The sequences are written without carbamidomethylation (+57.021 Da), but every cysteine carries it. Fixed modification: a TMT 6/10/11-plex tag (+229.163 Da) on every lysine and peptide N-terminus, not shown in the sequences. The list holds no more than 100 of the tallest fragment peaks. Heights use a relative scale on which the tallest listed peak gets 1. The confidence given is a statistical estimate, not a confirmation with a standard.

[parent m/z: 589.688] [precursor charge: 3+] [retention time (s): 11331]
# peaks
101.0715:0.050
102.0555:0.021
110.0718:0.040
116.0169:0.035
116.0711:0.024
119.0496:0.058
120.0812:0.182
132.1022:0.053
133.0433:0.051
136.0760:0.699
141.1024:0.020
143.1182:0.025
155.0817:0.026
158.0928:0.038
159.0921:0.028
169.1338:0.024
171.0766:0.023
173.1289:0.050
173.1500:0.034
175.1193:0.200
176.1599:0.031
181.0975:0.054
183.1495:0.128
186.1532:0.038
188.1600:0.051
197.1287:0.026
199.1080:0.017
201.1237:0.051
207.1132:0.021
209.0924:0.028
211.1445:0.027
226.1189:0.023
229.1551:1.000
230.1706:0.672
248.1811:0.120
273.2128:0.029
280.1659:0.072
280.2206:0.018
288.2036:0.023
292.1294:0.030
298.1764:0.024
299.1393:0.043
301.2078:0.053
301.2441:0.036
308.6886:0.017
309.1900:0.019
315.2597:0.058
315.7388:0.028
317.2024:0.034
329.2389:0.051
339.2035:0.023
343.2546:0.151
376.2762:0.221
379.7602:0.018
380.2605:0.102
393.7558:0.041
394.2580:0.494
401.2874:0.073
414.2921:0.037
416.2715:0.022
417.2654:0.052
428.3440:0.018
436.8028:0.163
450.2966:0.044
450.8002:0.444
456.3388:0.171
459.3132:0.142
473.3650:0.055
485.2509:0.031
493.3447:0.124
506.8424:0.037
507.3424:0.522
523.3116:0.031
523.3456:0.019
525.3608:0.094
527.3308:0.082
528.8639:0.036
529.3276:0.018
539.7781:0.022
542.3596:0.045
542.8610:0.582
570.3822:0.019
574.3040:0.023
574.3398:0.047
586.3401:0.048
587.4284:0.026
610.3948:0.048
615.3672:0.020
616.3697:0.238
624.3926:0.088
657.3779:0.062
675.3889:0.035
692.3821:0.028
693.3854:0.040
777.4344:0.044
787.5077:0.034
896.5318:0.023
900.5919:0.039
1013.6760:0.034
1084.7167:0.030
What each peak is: 132.10 (y1) | 229.16 (y2) | 587.43 (b1) | 787.51 (b3) | 394.26 (b3++) | 900.59 (b4) | 450.80 (b4++) | 1013.68 (b5) | 507.34 (b5++) | 1084.72 (b6) | 542.86 (b6++) | 624.39 (b7++) | 211.14 (y2-H2O) | 339.20 (y3-H2O) | 226.12 (internal QP) | 292.13 (internal YQ) | 101.07 (imm Q) | 102.06 (imm E) | 136.08 (imm Y) | 230.17 (cleaved tag)
ID: KAELLAYYQPL
Reliability: very strong, 99%
PTMs: only the fixed ones
Formula: C79[13C]8H137N15[15N]2O21
Intensity explained: 52%
Backbone bonds with an ion: 8 of 10
Peptide ends: one end was not made by the enzyme
Order not fixed by the main ion series: A2-E3, Y8-Q9

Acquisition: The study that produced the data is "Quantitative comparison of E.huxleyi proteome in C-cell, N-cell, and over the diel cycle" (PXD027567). Sampled organism(s): Emiliania huxleyi. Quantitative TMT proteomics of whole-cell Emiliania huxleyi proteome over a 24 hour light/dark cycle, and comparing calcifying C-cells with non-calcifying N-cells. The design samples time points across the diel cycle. Cells sonicated in SDS buffer, FASP/on-filter tryptic digest, TMT labelling, C18 desalting; nanoLC (EASY-nLC 1000, C18, 4 h gradient) on Q Exactive HF. The peptides come from proteins digested with trypsin. Instrument used: Q Exactive HF. Fragmentation used: HCD.